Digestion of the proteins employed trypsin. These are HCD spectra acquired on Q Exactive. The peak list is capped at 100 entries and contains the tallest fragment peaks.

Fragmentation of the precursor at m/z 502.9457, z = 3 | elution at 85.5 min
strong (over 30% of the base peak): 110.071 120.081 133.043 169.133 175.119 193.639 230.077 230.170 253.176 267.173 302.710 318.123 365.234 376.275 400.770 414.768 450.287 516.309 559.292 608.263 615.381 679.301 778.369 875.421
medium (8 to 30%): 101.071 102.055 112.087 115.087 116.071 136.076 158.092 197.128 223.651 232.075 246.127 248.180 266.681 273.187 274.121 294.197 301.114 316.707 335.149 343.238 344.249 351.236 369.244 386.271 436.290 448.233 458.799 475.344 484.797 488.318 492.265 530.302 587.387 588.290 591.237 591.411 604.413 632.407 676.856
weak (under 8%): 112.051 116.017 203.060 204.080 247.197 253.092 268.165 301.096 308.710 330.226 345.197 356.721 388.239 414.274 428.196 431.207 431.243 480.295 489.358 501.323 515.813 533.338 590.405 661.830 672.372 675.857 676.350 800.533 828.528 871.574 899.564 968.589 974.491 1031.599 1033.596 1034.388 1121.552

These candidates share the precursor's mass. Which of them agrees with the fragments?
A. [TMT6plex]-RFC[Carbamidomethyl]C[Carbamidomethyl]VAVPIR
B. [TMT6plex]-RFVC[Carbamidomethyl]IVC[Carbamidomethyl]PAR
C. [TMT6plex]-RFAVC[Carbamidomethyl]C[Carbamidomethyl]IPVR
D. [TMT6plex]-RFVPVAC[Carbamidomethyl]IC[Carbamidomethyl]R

Answer: D
The b and y ions that match come to 7 for A, 10 for B, 7 for C and 21 for D.

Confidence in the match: firm, 99%
Peaks accounted for: 112.087 R-NH3 immonium; 120.081 F immonium; 133.043 C(cam) immonium; 158.092 y1-NH3; 169.133 int(VP-CO); 175.119 y1; 193.639 b1 2+; 197.128 int(VP); 204.080 int(AC[Carbamidomethyl]-CO); 230.170 whole tag; 232.075 int(AC[Carbamidomethyl]); 246.127 int(C[Carbamidomethyl]I-CO); 267.173 b2 2+; 268.165 int(PVA); 274.121 int(C[Carbamidomethyl]I); 316.707 b3 2+; 318.123 y2-NH3; 335.149 y2; 356.721 b4-NH3 2+; 365.234 b4 2+; 386.271 b1; 414.768 b5 2+; 428.196 int(PVAC[Carbamidomethyl]); 431.207 y3-NH3; 448.233 y3; 450.287 b6 2+; 516.309 b2-NH3; 530.302 b7 2+; 533.338 b2; 591.237 y4-NH3; 604.413 a3; 608.263 y4; 615.381 b3-NH3; 632.407 b3; 679.301 y5; 778.369 y6; 800.533 a5; 828.528 b5; 871.574 a6; 875.421 y7; 899.564 b6; 974.491 y8; 1121.552 y9